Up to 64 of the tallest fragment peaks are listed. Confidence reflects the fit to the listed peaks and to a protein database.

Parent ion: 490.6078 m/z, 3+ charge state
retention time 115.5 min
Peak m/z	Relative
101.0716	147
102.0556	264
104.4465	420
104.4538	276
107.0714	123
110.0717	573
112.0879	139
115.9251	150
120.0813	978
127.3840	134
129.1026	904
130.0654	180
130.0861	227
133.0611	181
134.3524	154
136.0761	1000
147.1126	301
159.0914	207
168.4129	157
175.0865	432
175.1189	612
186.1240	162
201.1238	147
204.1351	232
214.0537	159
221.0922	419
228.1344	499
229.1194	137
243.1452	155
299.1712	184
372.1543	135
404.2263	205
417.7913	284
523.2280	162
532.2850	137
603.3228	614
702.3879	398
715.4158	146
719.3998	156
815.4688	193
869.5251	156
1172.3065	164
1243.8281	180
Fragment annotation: {"175.1189": "y1 +R", "404.2263": "y3 +TQ", "532.2850": "y4 +Q", "603.3228": "y5 +A", "702.3879": "y6 +V", "815.4688": "y7 +L", "229.1194": "b2 +VE", "201.1238": "a2", "101.0716": "imm Q", "102.0556": "imm E", "112.0879": "imm R-NH3"}
Putative peptide: VEQNLALVAQTQR [99%]
Chemical formula: C62H108N20O21
Precursor mass error: +1.2 ppm
Explained intensity: 24%
Bonds covered: 7 of 12
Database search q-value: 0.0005
Protein: Chromosome partition protein Smc (smc, A0ABR4RM07)
Taxon: Bordetella bronchiseptica
Observed mass: 1468.802 Da

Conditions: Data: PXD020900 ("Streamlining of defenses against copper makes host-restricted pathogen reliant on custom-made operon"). The origin of the sample is Bordetella bronchiseptica. The sample: material: cells; medium: Stainer-Scholte medium. The protein sample was treated with trypsin for digestion. Recorded on Q Exactive.